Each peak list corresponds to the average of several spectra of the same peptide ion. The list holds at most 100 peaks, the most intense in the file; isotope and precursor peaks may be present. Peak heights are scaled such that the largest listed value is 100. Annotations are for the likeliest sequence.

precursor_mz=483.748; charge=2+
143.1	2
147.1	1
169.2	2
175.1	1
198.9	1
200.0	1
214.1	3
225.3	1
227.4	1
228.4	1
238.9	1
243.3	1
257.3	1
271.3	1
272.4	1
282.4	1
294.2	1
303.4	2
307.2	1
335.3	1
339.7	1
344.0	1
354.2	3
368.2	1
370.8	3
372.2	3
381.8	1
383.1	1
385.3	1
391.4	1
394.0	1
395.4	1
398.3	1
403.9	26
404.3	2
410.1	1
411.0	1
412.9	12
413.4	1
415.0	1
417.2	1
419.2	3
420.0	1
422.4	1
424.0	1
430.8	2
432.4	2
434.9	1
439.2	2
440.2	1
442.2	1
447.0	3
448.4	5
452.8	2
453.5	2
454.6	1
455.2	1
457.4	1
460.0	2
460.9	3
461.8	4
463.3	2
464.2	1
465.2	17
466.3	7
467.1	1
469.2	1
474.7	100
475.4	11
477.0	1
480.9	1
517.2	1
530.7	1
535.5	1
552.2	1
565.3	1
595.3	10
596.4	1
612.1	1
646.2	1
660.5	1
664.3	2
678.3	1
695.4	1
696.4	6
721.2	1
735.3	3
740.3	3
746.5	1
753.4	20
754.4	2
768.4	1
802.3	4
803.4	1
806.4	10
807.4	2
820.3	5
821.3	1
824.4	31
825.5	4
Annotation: 595.3 is y5, 696.4 is y6 +T, 753.4 is y7 +G, 824.4 is y8 +A, 412.9 is y8²⁺, 448.4 is y9²⁺ +A, 143.1 is b2 +AA, 214.1 is b3 +A, 372.2 is b5 +GT, 820.3 is b9, 735.3 is y7-H2O, 806.4 is y8-H2O, 403.9 is y8-H2O²⁺, 354.2 is b5-H2O, 802.3 is b9-H2O, 474.7 is precursor-H2O²⁺, 596.4 is y5 13C, 754.4 is y7 13C, 803.4 is b9-H2O 13C, 821.3 is b9 13C, 825.5 is y8 13C
Possible peptides: {"AAAGTYEGVK": 0.99}
Modified residues: none
Calculated monoisotopic mass: 965.4818 Da
Explained intensity: 66%
Backbone bonds with an ion: 6 of 9
Residues whose order the peaks leave open: Y6-V9

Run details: Sample species: Schizosaccharomyces pombe. Fragmentation method: CID. Fragment masses are of low resolution, good to about 0.5 m/z.